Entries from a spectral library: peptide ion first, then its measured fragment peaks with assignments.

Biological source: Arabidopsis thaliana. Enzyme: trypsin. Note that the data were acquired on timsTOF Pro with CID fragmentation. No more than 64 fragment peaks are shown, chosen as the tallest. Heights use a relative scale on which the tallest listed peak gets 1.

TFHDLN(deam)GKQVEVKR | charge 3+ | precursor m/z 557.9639
1423.779: 1.000 [y12]
1671.901: 0.755 [precursor]
472.295: 0.393 [y8++]
630.401: 0.271 [y5]
758.459: 0.225 [y6]
914.449: 0.200 [b8]
531.335: 0.193 [y4]
1405.780: 0.166 [y12-H2O]
1058.611: 0.163 [y9]
1653.892: 0.154
1058.617: 0.151
729.340: 0.129 [b6]
644.373: 0.127
524.620: 0.122
464.281: 0.083
385.193: 0.080
614.305: 0.078 [b5]
315.707: 0.077 [y5++]
1454.788: 0.075
712.417: 0.074
371.724: 0.074
704.373: 0.072
370.726: 0.067 [y6-H2O++]
481.208: 0.060 [HDLN(deam) internal]
482.220: 0.059
402.288: 0.057 [y3]
685.344: 0.055 [b12++]
759.484: 0.054
616.306: 0.053
512.764: 0.052
962.505: 0.050
518.624: 0.047
507.778: 0.047
529.832: 0.047
549.271: 0.046
446.231: 0.046
555.249: 0.045
655.335: 0.045
530.271: 0.044
583.308: 0.043
379.732: 0.042 [y6++]
512.253: 0.042
475.643: 0.042
542.285: 0.042
716.352: 0.041
897.429: 0.041 [b8-NH3]
332.042: 0.040
577.345: 0.040 [y10-H2O++]
657.334: 0.039
259.165: 0.038
643.879: 0.038
713.900: 0.038
741.426: 0.038 [y6-NH3]
444.286: 0.038
513.318: 0.037 [y4-H2O]
521.769: 0.037
770.430: 0.037
388.188: 0.035
660.830: 0.035
457.726: 0.034 [b8++]
472.239: 0.034
588.319: 0.034
596.285: 0.034 [b5-H2O]
502.272: 0.034
Probability correct: 99%

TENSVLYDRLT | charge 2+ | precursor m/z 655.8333
780.437: 1.000 [y6]
1080.571: 0.975 [y9]
667.352: 0.408 [y5]
879.513: 0.395 [y7]
831.471: 0.275
1292.671: 0.256
504.290: 0.248 [y4]
966.534: 0.228 [y8]
1163.654: 0.204
1309.766: 0.175
345.140: 0.147 [b3]
548.289: 0.146 [LYDR internal]
414.167: 0.143 [b4-H2O]
780.405: 0.142
918.500: 0.131
432.178: 0.130 [b4]
1220.588: 0.124
887.484: 0.119
752.014: 0.118
626.319: 0.116 [b6-H2O]
549.320: 0.113
605.321: 0.113 [y10++]
702.417: 0.113
689.375: 0.109
513.240: 0.102 [b5-H2O]
631.382: 0.101
387.154: 0.097
690.391: 0.093
399.208: 0.089
869.518: 0.088
541.275: 0.086
603.824: 0.085
420.236: 0.084
524.237: 0.084
1071.518: 0.082
618.362: 0.081
624.350: 0.081
703.429: 0.081
504.264: 0.078
1068.520: 0.078
406.747: 0.077
786.416: 0.076
474.164: 0.073
618.341: 0.073
781.462: 0.073
692.341: 0.072
389.252: 0.070 [y3]
502.796: 0.069
539.816: 0.069
553.457: 0.069
313.121: 0.067
441.264: 0.066
515.206: 0.066
1063.546: 0.066 [y9-NH3]
499.261: 0.064
661.377: 0.064
1181.598: 0.064
531.237: 0.064 [b5]
362.134: 0.063
638.829: 0.063
772.390: 0.063
790.364: 0.063 [b7-NH3]
311.141: 0.062
689.397: 0.062
Probability correct: 99%

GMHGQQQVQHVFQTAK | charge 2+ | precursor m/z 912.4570
1823.925: 1.000 [precursor]
1635.856: 0.172 [y14]
594.333: 0.078 [y5]
1659.802: 0.076 [b15-H2O]
749.918: 0.053
1805.954: 0.048
320.197: 0.047
447.257: 0.046 [y4]
511.220: 0.045 [b5]
383.150: 0.045 [b4]
804.894: 0.040
1314.680: 0.036
750.394: 0.035 [y13++ isotope]
621.245: 0.034 [b6-H2O]
689.827: 0.034
566.761: 0.032
799.867: 0.031
904.440: 0.030
639.294: 0.029
749.893: 0.029 [y13++]
958.537: 0.029 [y8]
1180.593: 0.029
1500.813: 0.027
582.326: 0.027
754.373: 0.027
320.206: 0.026
490.206: 0.025
795.389: 0.025 [b14-NH3++]
1146.568: 0.025
640.271: 0.025
891.740: 0.025
817.893: 0.024
848.423: 0.024
1379.661: 0.022
326.147: 0.022
678.361: 0.022
429.247: 0.022 [y4-H2O]
615.823: 0.021
689.359: 0.021
693.408: 0.021 [y6]
697.351: 0.020
615.803: 0.020 [b11++]
781.873: 0.020
639.278: 0.018 [b6]
595.350: 0.016
867.406: 0.016
806.396: 0.015
916.671: 0.015
320.121: 0.014
561.315: 0.014
1230.586: 0.014 [b11]
1377.661: 0.014 [b12]
511.236: 0.013
906.247: 0.012
794.739: 0.012
895.455: 0.012
744.863: 0.011 [b13-NH3++]
830.437: 0.011 [y7]
1505.723: 0.011 [b13]
Probability correct: 99%